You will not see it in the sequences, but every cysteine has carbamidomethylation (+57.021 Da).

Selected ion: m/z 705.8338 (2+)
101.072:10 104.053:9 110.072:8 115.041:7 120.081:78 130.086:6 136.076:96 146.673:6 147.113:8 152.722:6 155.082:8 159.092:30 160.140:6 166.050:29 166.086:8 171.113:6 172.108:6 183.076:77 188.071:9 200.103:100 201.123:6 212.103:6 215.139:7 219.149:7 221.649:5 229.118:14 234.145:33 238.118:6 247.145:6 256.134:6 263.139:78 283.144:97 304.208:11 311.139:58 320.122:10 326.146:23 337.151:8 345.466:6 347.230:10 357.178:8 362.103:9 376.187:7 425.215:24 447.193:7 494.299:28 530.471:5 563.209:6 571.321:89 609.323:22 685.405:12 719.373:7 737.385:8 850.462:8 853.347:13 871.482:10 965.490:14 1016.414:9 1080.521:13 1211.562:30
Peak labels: 101.072 -> Q immonium; 104.053 -> M immonium; 120.081 -> F immonium; 130.086 -> y1-NH3; 147.113 -> y1; 172.108 -> a2; 183.076 -> b2-NH3; 200.103 -> b2; 234.145 -> y2; 347.230 -> y3; 357.178 -> int DLQ; 362.103 -> int MDD; 376.187 -> int DFL; 494.299 -> y4; 609.323 -> y5; 719.373 -> y6-H2O; 737.385 -> y6; 850.462 -> y7; 965.490 -> y8; 1080.521 -> y9; 1211.562 -> y10
Candidate: AQMDDLQDFLSK
Est. probability: 99%
Other contenders: none
Modified residues: none | Mass error: +2.4 ppm | Intensity explained: 40% | Bonds covered: 10 of 11 | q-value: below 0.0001 | Order not shown by the fragments: A1-Q2

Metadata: Sample: Homo sapiens. Experimental condition: material: brain microvessels; extract: tryptic peptides (FASP). Digestion of the proteins employed trypsin. Run on Q Exactive HF, fragmented with HCD.